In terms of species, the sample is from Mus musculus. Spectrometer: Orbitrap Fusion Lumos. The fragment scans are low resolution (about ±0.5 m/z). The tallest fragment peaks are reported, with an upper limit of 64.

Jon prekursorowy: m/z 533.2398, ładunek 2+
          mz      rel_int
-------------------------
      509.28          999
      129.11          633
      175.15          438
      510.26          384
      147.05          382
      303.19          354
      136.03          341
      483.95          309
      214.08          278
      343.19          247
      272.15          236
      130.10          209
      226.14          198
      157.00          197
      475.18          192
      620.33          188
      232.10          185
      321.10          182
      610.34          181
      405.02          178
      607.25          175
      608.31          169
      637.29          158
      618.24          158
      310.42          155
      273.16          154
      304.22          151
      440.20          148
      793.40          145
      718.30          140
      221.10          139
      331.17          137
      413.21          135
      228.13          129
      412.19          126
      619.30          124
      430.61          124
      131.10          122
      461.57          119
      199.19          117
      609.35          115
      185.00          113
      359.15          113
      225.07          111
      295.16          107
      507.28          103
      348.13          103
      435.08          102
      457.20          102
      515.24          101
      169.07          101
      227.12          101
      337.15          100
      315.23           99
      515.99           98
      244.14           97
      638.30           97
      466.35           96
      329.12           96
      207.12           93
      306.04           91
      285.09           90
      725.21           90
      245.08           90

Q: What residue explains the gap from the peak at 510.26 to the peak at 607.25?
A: The difference is 96.99, which corresponds to proline (P), residue mass 97.05.

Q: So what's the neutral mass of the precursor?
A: 1064.465 Da, calculated as (m/z − 1.00728) × 2.

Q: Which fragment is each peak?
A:
* 175.15 = y1
* 343.19 = y3
* 510.26 = y4
* 607.25 = y5
* 232.10 = b3
* 331.17 = b4
* 228.13 = y2-H2O
* 412.19 = y4-H3PO4
* 509.28 = y5-H3PO4
* 637.29 = y6-H3PO4
* 718.30 = y6-NH3
* 214.08 = b3-H2O
* 147.05 = a2
* 303.19 = a4
* 793.40 = b9-H3PO4 or y8-H3PO4
* 483.95 = precursor-H3PO4²⁺

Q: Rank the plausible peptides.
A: SSGVQPS[+79.9663]PAR [99%]

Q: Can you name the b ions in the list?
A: b3 and b4.

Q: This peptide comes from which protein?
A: Disabled homolog 2-interacting protein (Dab2ip, Q3UHC7), residues 716 to 725.

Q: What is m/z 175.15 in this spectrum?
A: The peak at m/z 175.15 comes from y1, that is, the last residue (R), charge 1+.

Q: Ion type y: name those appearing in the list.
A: y1, y3, y4 and y5.